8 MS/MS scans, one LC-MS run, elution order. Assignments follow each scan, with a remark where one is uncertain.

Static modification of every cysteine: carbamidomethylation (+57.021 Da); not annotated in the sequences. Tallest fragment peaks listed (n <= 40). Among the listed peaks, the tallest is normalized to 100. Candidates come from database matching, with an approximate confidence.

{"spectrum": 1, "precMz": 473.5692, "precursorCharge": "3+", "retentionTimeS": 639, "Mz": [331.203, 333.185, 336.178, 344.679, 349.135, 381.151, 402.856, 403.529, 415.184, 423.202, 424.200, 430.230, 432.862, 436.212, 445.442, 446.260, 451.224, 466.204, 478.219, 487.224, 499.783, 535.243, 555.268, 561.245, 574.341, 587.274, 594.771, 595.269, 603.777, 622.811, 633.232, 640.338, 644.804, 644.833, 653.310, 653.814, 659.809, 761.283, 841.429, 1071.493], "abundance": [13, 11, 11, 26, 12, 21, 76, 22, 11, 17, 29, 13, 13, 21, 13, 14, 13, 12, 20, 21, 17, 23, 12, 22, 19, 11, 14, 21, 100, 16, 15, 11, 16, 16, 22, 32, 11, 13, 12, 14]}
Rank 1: LVHDNHEQIEGK (confidence 0.90)
Precursor error: -6.5 ppm
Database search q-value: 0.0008
Order not fixed by the main ion series: D4-E7, I9-K12
Fragment ions: 381.151 is internal NHE; 402.856 is y10+++; 423.202 is b7++; 446.260 is y4; 466.204 is internal VHDN; 478.219 is b8-H2O++; 487.224 is b8++; 535.243 is y9++; 594.771 is y10-H2O++; 595.269 is y10-NH3++; 603.777 is y10++; 644.804 is y11-NH3++; 653.310 is y11++; 653.814 is y11++ isotope

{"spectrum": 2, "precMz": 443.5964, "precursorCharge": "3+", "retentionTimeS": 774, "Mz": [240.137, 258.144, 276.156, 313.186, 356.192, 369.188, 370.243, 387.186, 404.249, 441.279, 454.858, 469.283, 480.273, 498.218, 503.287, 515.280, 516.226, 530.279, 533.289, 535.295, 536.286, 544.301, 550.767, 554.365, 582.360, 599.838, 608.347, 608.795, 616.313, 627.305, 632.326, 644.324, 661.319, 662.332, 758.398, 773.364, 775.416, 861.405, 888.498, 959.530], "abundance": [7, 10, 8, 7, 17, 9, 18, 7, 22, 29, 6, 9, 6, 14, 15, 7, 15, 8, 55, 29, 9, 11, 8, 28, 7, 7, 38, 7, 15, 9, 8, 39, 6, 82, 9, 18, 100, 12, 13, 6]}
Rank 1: LKQAILEEKEK (confidence 0.99)
Precursor error: -2.8 ppm
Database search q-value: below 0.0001
Order not fixed by the main ion series: E10-K11
Fragment ions: 258.144 is y2-H2O; 276.156 is y2; 313.186 is internal QAI; 370.243 is b3; 387.186 is internal EEK; 404.249 is y3; 441.279 is b4; 480.273 is y8++; 515.280 is y4-H2O; 516.226 is internal EEKE; 533.289 is y4; 535.295 is y9-H2O++; 544.301 is y9++; 554.365 is b5; 599.838 is y10-NH3++; 608.347 is y10++; 644.324 is y5-H2O; 662.332 is y5; 775.416 is y6; 888.498 is y7; 959.530 is y8

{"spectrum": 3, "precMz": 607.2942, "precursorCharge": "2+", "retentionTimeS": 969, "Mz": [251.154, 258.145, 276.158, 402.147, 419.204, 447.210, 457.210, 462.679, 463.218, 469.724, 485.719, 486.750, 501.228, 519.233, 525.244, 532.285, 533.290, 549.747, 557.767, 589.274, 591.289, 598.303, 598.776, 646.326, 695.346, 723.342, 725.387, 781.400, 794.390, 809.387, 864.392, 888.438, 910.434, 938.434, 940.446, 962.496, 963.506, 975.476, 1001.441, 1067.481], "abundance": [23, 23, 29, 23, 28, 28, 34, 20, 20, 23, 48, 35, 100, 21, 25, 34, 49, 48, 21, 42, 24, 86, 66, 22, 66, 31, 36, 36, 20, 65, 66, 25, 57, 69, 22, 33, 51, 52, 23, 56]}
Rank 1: FRDLYNEEK (confidence 0.99)
Precursor error: -3.0 ppm
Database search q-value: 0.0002
Order not fixed by the main ion series: F1-D3
Fragment ions: 258.145 is y2-H2O; 276.158 is y2; 419.204 is b3; 469.724 is b7++; 501.228 is y4-H2O; 519.233 is y4; 525.244 is b8-H2O++; 532.285 is b4; 598.303 is parent-H2O++; 598.776 is parent-NH3++; 695.346 is b5; 781.400 is a6; 809.387 is b6; 910.434 is a7; 938.434 is b7; 1067.481 is b8

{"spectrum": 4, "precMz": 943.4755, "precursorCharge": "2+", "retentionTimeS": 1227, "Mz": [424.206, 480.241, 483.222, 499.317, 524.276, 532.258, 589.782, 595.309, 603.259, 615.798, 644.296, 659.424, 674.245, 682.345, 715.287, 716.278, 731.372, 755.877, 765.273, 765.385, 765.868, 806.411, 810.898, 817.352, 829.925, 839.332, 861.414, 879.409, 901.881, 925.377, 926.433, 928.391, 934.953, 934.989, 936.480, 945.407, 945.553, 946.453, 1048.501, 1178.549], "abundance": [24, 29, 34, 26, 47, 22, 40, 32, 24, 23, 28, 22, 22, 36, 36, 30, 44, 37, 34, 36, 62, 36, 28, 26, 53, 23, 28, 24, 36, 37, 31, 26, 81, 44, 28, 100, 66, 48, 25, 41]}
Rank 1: NIEAVHRDQDLAFTEK (confidence 0.90)
Precursor error: +1.8 ppm
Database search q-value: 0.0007
Order not fixed by the main ion series: N1-I2, A4-Q9, F13-K16
Fragment ions: 524.276 is y4; 532.258 is b9++; 589.782 is b10++; 595.309 is y5; 765.385 is y13++; 829.925 is y14++; 861.414 is b15-H2O++; 934.953 is parent-NH3++; 1048.501 is y9-H2O; 1178.549 is b10

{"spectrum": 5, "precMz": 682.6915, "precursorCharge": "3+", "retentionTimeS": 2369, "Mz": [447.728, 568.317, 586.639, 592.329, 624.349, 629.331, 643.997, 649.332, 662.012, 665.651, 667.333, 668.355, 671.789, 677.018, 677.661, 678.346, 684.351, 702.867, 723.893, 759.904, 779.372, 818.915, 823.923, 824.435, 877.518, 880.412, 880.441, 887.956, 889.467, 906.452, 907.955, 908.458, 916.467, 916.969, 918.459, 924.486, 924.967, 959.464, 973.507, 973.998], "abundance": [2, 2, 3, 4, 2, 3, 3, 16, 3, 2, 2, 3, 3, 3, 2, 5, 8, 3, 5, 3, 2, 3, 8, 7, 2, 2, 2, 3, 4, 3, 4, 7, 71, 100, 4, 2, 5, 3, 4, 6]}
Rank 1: TIGQELFNHEFVNSALVK (confidence 0.90)
Precursor error: -2.7 ppm
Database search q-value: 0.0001
Order not fixed by the main ion series: T1-I2, E5-L6, N8-E10, F11-K18
Fragment ions: 629.331 is y11++; 677.018 is parent-NH3+++; 702.867 is y12++; 823.923 is y14++; 877.518 is y8; 887.956 is y15++; 907.955 is y16-NH3++; 908.458 is y16-NH3++ isotope; 916.467 is y16++; 916.969 is y16++ isotope

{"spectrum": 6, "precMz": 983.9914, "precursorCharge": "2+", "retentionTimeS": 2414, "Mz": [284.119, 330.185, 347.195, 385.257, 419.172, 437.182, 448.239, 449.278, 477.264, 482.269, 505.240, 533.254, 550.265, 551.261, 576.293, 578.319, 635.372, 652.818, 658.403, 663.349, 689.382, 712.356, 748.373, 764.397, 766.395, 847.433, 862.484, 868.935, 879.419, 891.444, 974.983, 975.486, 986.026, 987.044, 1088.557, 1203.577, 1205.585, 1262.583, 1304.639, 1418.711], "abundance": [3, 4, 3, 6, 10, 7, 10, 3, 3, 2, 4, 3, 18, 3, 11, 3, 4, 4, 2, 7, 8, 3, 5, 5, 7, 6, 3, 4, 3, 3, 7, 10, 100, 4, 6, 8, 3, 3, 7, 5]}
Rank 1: WSYILTDGENVIQTAEK (confidence 0.99)
Precursor error: -0.1 ppm
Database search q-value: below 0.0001
Order not fixed by the main ion series: W1-S2, G8-V11, A15-K17
Fragment ions: 347.195 is y3; 419.172 is b3-H2O; 437.182 is b3; 448.239 is y4; 550.265 is b4; 576.293 is y5; 652.818 is y12++; 663.349 is b5; 689.382 is y6; 764.397 is b6; 847.433 is y15++; 879.419 is b7; 974.983 is parent-H2O++; 975.486 is parent-NH3++; 1088.557 is y10; 1203.577 is y11; 1304.639 is y12

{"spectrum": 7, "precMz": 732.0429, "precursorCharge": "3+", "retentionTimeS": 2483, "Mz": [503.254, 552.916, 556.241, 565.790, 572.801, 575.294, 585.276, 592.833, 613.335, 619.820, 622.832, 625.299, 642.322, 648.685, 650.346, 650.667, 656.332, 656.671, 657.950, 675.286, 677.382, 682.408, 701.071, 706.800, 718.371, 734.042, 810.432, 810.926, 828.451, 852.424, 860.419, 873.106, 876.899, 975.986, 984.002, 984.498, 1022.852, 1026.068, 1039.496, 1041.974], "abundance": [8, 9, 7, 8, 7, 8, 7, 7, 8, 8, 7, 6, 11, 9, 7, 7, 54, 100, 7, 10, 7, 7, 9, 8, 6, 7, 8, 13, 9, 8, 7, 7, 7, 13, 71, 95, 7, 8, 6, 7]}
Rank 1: NIPSYPDKNLISQMIFEGK (confidence 0.60)
Fragment ions: 619.820 is b11-NH3++; 656.332 is y17+++; 656.671 is y17+++ isotope; 810.432 is y14++; 852.424 is y7; 984.002 is y17++; 984.498 is y17++ isotope

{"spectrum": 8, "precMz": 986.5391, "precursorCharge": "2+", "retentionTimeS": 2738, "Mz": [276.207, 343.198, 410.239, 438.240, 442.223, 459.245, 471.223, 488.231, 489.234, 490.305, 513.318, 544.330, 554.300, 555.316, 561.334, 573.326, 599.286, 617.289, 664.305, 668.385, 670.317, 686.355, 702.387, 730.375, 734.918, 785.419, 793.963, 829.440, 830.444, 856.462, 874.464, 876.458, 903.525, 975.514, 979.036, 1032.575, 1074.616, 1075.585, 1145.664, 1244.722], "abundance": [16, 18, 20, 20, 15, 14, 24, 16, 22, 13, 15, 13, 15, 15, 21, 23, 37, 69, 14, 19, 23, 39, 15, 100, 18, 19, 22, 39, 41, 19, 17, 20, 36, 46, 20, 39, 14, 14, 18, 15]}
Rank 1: MLVNIDVLVTGLNNTLDK (confidence 0.60)
Fragment ions: 459.245 is y4-NH3; 554.300 is b5-NH3; 686.355 is b6; 785.419 is b7; 856.462 is y8-H2O; 874.464 is y8; 975.514 is y9

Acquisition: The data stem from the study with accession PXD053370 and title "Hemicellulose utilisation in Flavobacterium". Biological source: Flavobacterium sp. F52. Recorded for this sample: strain: DSM2064 (UW101); material: whole cells; medium: minimal A medium with xyloglucan. Protease used: trypsin. The peptides were measured on Orbitrap Fusion.